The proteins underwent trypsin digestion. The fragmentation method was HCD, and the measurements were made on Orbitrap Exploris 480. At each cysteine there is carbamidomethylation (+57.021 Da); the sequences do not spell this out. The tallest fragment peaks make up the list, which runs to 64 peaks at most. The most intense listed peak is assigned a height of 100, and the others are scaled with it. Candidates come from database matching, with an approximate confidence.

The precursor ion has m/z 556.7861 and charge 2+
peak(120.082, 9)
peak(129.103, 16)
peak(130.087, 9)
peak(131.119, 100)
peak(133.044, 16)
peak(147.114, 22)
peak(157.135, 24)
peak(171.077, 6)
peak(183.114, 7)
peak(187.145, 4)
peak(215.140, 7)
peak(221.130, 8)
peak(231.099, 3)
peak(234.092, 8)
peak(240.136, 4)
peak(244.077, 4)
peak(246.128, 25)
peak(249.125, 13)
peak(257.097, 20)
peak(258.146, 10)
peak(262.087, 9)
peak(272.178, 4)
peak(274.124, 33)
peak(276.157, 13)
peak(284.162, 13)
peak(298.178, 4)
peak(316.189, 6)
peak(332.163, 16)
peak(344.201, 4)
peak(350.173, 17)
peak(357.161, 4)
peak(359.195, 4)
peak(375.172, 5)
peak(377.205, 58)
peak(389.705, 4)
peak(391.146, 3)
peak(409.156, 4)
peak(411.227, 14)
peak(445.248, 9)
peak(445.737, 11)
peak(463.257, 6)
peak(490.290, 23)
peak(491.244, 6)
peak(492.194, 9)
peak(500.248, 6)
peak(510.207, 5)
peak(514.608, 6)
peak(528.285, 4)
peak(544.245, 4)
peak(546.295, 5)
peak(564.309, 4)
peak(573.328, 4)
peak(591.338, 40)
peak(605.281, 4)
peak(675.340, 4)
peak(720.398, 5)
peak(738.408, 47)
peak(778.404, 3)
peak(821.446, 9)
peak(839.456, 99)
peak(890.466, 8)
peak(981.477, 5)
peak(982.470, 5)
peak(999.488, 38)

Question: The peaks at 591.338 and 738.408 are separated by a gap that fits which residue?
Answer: The gap is 147.070, which matches phenylalanine (F), residue mass 147.068.

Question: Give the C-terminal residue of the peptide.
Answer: The residue is lysine (K).

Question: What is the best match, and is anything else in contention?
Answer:
1) LCTFTITQ(deam)K [very high]

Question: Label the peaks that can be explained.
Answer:
120.082 → F immonium
129.103 → y1-H2O+
130.087 → y1-NH3+
133.044 → C(cam) immonium
147.114 → y1+
187.145 → int. TI-CO
215.140 → int. TI
221.130 → int. TF-CO
231.099 → int. TQ(deam)
234.092 → int. CT-CO
244.077 → int. CT-H2O
246.128 → a2+
249.125 → int. TF
258.146 → y2-H2O+
262.087 → int. CT
274.124 → b2+
276.157 → y2+
298.178 → int. TIT-H2O
316.189 → int. TIT
332.163 → int. TFT-H2O
350.173 → int. TFT
357.161 → b3-H2O+
359.195 → y3-H2O+
375.172 → b3+
377.205 → y3+
391.146 → int. CTF-H2O
409.156 → int. CTF
411.227 → y7-H2O++
463.257 → int. TFTI
490.290 → y4+
491.244 → y8-H2O++
500.248 → y8++
510.207 → int. CTFT
573.328 → y5-H2O+
591.338 → y5+
605.281 → b5-H2O+
720.398 → y6-H2O+
738.408 → y6+
821.446 → y7-H2O+
839.456 → y7+
981.477 → y8-H2O+
999.488 → y8+

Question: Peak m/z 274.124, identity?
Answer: The peak at m/z 274.124 is the ion b2+, which here means the first 2 residues (LC), charge 1+.

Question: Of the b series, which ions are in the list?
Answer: b2 and b3.

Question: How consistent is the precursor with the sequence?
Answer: The m/z should be 556.7865 in theory, so the error is -0.6 ppm.

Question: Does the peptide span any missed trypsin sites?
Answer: No missed sites.